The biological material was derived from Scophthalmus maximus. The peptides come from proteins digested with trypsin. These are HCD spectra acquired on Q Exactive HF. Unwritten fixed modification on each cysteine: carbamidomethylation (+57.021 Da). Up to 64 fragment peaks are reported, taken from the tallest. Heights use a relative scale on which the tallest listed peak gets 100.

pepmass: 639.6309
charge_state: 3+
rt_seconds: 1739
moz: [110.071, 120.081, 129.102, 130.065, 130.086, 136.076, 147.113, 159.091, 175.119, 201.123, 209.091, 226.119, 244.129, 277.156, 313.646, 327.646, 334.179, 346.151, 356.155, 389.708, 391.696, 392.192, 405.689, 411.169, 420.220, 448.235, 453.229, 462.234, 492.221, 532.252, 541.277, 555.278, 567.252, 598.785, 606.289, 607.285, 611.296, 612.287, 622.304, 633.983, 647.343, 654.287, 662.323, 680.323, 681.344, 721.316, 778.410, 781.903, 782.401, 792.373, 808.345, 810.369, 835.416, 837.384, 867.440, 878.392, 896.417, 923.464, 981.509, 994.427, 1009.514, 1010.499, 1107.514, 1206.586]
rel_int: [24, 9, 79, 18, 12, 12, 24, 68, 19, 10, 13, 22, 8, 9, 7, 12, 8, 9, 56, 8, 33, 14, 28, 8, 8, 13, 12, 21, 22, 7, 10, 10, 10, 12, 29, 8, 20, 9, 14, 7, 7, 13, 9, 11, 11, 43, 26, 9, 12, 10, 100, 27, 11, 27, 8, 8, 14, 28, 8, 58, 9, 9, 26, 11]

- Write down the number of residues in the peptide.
  It contains 17 residues.

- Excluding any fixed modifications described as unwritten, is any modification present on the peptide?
  Yes, report deamidation on N12.

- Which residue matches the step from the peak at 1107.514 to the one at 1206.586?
  A gap of 99.072 fits valine (V), residue mass 99.068.

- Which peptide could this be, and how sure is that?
  1. DKSEGHGVLWSN[+0.9840]GESWK | firm

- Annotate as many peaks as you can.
  147.11 [y1], 420.22 [y3], 606.29 [y5], 721.32 [y6], 808.35 [y7], 994.43 [y8], 1107.51 [y9], 1206.59 [y10], 837.38 [y15^2+], 244.13 [b2], 654.29 [b6], 327.65 [b6^2+], 356.16 [b7^2+], 810.37 [b8], 405.69 [b8^2+], 923.46 [b9], 462.23 [b9^2+], 555.28 [b10^2+], 598.79 [b11^2+], 129.10 [y1-H2O], 130.09 [y1-NH3], 226.12 [b2-H2O], 792.37 [b8-H2O], 453.23 [b9-H2O^2+], 110.07 [imm(H)], 159.09 [imm(W)]